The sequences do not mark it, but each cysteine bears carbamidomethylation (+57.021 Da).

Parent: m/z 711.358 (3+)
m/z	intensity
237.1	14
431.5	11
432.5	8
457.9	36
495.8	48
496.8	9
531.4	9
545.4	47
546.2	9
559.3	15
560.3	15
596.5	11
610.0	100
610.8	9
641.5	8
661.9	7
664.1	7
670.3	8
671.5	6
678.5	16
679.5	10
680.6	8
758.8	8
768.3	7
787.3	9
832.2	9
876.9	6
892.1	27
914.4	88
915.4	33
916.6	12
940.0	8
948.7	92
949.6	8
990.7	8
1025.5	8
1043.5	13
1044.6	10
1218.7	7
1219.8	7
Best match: VHINRQLEVEPEEPEGEK (strong, 90%)
Modifications: none; Molecular formula: C91H146N26O33; Intensity explained: 73%; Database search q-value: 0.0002; Observed mass: 2131.052 Da
Marked peaks: b2 at 237.1 | b7^2+ at 431.5 | y8^2+ at 457.9 | b8^2+ at 495.8 | b9^2+ at 545.4 | y5 at 559.3 | b10^2+ at 610.0 | y6-H2O at 670.3 | y17^3+ at 678.5 | b13^2+ at 787.3 | y8 at 914.4 | y8 13C at 915.4 | y16^2+ at 948.7 | b8 at 990.7 | y9-H2O at 1025.5 | y9 at 1043.5 | y9 13C at 1044.6 | b10 at 1218.7

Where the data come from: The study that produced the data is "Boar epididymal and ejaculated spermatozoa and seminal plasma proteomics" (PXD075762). Source species: Sus scrofa domesticus. Sample details: strain: Pietrain; material: ejaculated spermatozoa; health: mature fertile; fraction: gel band 3; extract: SDS extraction, SDS-PAGE in-gel tryptic digest. Digestion enzyme: trypsin. Spectra were acquired by CID fragmentation; the instrument was LTQ Orbitrap Velos. Fragment tolerance: 0.5 m/z.